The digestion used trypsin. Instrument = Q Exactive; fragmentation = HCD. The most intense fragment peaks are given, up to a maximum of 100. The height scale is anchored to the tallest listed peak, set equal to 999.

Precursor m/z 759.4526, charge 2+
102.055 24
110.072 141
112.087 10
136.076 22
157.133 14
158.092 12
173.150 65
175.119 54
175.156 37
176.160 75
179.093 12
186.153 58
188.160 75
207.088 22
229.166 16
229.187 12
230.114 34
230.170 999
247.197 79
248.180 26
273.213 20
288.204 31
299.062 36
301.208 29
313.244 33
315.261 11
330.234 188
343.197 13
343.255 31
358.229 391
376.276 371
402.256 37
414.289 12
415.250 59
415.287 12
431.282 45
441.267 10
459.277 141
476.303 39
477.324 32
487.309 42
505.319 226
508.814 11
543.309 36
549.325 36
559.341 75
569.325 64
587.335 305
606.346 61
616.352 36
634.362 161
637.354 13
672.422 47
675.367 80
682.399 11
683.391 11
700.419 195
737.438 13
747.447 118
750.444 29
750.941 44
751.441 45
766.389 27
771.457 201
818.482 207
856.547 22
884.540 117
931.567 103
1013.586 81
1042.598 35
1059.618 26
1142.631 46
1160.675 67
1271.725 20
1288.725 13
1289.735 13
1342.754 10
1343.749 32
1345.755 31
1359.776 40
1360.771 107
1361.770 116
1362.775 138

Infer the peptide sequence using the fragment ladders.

Since the precursor at m/z 759.4526 has charge 2+, its neutral mass is 1516.891 Da.

The y-ion series, read from the C-terminus, with a start of 19.018 (water plus a proton):
y1 376.276: +357.258 = K(+229.16)
y2 505.319: +129.043 = E
y3 634.362: +129.043 = E
y4 747.447: +113.085 = L/I
y5 818.482: +71.035 = A
y6 931.567: +113.085 = L/I
y7 1059.618: +128.051 = Q
y8 1160.675: +101.057 = T
Step from the final y ion to the whole peptide (MH+): 357.22 = Q with the terminal +229.16

The b ladder begins at 1.007 (a proton) and is read from the N-terminus:
b1 358.229: +357.222 = Q with the terminal +229.16
b2 459.277: +101.048 = T
b3 587.335: +128.058 = Q
b4 700.419: +113.084 = L/I
b5 771.457: +71.038 = A
b6 884.540: +113.083 = L/I
b7 1013.586: +129.046 = E
b8 1142.631: +129.045 = E
From the last b ion to the whole peptide (MH+, less water): 357.26 = K(+229.16)

Peptide match [+229.1629]-QTQLALEEK[+229.1629]; calc. mass 1516.887 Da. Caveat: nothing in these steps tells L from I.

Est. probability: 99%
Peak labels:
m/z 376.276: y1
m/z 505.319: y2
m/z 634.362: y3
m/z 747.447: y4
m/z 818.482: y5
m/z 931.567: y6
m/z 1059.618: y7
m/z 1160.675: y8
m/z 358.229: b1
m/z 459.277: b2
m/z 587.335: b3
m/z 700.419: b4
m/z 771.457: b5
m/z 884.540: b6
m/z 1013.586: b7
m/z 1142.631: b8
m/z 487.309: y2-H2O
m/z 616.352: y3-H2O
m/z 1042.598: y7-NH3
m/z 441.267: b2-H2O
m/z 569.325: b3-H2O
m/z 683.391: b4-NH3
m/z 330.234: a1
m/z 431.282: a2
m/z 559.341: a3
m/z 672.422: a4
m/z 856.547: a6
m/z 750.444: precursor-H2O^2
m/z 750.941: precursor-NH3^2
m/z 230.114: int(TQ)
m/z 343.197: int(TQL)
m/z 102.055: immonium E
m/z 230.170: tag ion
m/z 751.441: precursor-NH3^2+i